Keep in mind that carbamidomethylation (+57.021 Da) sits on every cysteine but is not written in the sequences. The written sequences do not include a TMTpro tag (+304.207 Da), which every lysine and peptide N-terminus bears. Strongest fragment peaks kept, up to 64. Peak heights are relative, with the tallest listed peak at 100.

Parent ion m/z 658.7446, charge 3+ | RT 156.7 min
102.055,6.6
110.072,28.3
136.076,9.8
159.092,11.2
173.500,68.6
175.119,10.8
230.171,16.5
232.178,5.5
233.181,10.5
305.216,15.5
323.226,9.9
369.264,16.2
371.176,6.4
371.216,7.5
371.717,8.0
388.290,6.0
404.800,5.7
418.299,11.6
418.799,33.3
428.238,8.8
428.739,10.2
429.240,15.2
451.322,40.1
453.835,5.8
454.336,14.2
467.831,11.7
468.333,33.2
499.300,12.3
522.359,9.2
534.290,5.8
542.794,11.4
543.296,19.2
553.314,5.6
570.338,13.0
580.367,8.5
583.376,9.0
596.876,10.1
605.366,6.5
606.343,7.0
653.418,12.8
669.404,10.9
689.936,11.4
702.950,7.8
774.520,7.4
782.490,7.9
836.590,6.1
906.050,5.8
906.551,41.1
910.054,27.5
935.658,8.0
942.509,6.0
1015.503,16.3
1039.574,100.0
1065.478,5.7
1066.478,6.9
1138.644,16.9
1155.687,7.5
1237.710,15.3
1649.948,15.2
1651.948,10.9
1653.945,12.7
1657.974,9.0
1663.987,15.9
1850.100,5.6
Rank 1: KVVPCLVAPVAGR
How sure: 99%
PTMs: only the fixed ones | Formula: C77[13C]14H158N20[15N]4O21S | Monoisotopic mass: 1973.2105 Da | Precursor mass error: +0.7 ppm | Share of listed intensity explained: 37% | Cleavages seen: 9 of 12 | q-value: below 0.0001 | Species: Mus musculus | Precursor neutral mass: 1973.212 Da
Peak identities:
175.119	y1
305.216	intact tag
369.264	b1^2
371.176	PCL internal
418.799	b2^2
468.333	b3^2
499.300	y5
553.314	y6-NH3
570.338	y6
596.876	b5^2
653.418	b6^2
669.404	y7
702.950	b7^2
782.490	y8
836.590	b2
935.658	b3
942.509	y9
1039.574	y10
1138.644	y11
1237.710	y12

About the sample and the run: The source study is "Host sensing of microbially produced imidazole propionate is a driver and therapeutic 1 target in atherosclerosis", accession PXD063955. Sample from Mus musculus. Cleaved with trypsin. The spectra come from Orbitrap Fusion, and fragmentation was by HCD.